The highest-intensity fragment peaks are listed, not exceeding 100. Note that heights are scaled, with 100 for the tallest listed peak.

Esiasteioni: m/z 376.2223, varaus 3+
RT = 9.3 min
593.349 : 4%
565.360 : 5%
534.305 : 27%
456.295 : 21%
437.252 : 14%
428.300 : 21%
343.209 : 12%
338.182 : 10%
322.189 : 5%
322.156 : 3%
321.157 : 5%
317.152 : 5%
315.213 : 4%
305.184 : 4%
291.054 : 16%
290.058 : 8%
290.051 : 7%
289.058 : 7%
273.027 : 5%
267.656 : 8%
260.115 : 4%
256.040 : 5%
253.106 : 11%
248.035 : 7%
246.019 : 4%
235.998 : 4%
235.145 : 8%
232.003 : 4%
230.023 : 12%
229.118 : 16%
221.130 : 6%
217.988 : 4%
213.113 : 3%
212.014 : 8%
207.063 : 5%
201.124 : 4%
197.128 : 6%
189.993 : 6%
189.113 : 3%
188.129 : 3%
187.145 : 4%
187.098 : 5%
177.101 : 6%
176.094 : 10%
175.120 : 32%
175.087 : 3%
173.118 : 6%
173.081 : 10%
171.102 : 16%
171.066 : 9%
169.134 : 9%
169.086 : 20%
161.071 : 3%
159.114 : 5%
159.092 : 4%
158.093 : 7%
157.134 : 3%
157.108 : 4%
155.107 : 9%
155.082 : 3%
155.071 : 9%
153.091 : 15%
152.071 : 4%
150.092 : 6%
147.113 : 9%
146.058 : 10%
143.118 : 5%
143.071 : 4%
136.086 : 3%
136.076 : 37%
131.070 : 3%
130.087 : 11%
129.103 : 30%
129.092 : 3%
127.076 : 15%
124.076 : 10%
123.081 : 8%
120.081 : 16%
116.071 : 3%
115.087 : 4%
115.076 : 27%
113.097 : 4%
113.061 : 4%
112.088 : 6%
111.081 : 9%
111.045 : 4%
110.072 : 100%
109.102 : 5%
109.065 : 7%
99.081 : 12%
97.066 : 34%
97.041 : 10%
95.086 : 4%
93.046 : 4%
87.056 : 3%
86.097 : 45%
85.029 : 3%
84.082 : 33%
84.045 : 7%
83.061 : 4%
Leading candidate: RSVIHPVYR
Chance of being right: 99%
Next best: -
Cleavages seen: 6 of 8 | Protein's organism: Nitrospira moscoviensis | Cleavage: one end was not made by the enzyme
Ions assigned:
175.120  y1
338.182  y2
437.252  y3
534.305  y4
267.656  y4++
343.209  b3
456.295  b4
593.349  b5
157.108  y1-H2O
158.093  y1-NH3
321.157  y2-NH3
315.213  a3
428.300  a4
565.360  a5
86.097  L/I immonium
110.072  H immonium
112.088  R-NH3 immonium
136.076  Y immonium

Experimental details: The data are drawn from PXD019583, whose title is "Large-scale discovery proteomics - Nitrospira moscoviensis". Sample from Nitrospira moscoviensis. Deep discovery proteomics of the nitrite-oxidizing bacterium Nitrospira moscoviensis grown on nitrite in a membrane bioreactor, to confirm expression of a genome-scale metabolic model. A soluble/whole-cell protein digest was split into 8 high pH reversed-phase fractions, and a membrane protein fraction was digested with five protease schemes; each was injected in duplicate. Conditions of this sample: strain: M-1; genome: NZ_CP011801.1; material: cells; medium: NOB mineral salts medium with nitrite; setting: membrane bioreactor, steady state; extract: membrane protein fraction (DDM solubilised). Protein digestion was performed with trypsin. Measured on Q Exactive.